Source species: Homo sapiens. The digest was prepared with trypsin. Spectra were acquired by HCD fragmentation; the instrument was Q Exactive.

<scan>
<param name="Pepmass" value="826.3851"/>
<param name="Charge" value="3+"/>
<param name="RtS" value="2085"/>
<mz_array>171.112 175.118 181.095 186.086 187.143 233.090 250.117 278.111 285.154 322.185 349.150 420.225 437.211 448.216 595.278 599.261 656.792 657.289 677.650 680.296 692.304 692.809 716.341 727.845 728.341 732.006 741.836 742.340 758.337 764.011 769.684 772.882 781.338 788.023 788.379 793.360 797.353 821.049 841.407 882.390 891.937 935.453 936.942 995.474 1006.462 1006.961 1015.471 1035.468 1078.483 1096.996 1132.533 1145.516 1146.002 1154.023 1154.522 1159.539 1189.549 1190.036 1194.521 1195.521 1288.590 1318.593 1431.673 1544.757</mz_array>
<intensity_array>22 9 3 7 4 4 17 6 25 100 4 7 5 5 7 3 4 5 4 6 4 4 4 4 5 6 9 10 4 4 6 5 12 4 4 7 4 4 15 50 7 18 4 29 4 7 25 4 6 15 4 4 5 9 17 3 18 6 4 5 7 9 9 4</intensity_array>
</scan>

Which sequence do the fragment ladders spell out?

Since the precursor at m/z 826.3851 has charge 3+, its neutral mass is 2476.133 Da.

Starting from water plus a proton (19.018), the y series reads from the C-terminus:
y1 175.118: +156.100 = R
y2 322.185: +147.067 = F
y3 437.211: +115.026 = D
y5 680.296: +243.085 = tentatively D + Q, or E + N, or G + W, order unknown
y6 781.338: +101.042 = T
y7 882.390: +101.052 = T
y8 995.474: +113.084 = L/I
y9 1189.549: +194.075 = H(+57.02)
y10 1318.593: +129.044 = E
y11 1431.673: +113.080 = L/I
y12 1544.757: +113.084 = L/I
The gap from the last y ion to the whole peptide (MH+) is 932.38, which corresponds to unidentified residues

Beginning at a proton (1.007), read the b ions from the N-terminus:
b2 171.112: +170.105 = tentatively A + V, or G + L/I, order unknown
b3 285.154: +114.042 = N
b4 448.216: +163.062 = Y
b 1159.539: +711.323 = unidentified residues
b 1288.590: +129.051 = E

b 448.216 plus y 1544.757 differs from the neutral mass plus two protons by 485.18 = unidentified residues

That gives [170.105]NY[485.18]LLEH[Carbamidomethyl]LTT[243.085]DFR; these steps do not settle the rest. Any L could be I.

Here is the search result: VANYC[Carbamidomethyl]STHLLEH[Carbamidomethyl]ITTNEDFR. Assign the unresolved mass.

VA weighs 170.106, for the gap of 170.105.
C[Carbamidomethyl]STH weighs 485.169, for the gap of 485.18.
NE weighs 243.086, for the gap of 243.085.
Calculated mass 2476.144 Da; observed 2476.133 Da.

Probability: 0.90
Fragment matches:
mz,ion
171.112,b2
175.118,y1
186.086,internal AN
250.117,internal NY-CO
278.111,internal NY
285.154,b3
322.185,y2
349.150,internal ANY
437.211,y3
448.216,b4
595.278,y9^2
680.296,y5
716.341,y11^2
741.836,b12^2
742.340,b12^2+i
769.684,y18^3
772.882,y12^2
781.338,y6
793.360,y19^3
841.407,y13^2
882.390,y7
891.937,y14^2
935.453,y15^2
995.474,y8
1006.462,y16-H2O^2
1006.961,y16-NH3^2
1015.471,y16^2
1078.483,b18^2
1096.996,y17^2
1145.516,y18-NH3^2
1154.023,y18^2
1154.522,y18^2+i
1159.539,b10
1189.549,y9
1288.590,b11
1318.593,y10
1431.673,y11
1544.757,y12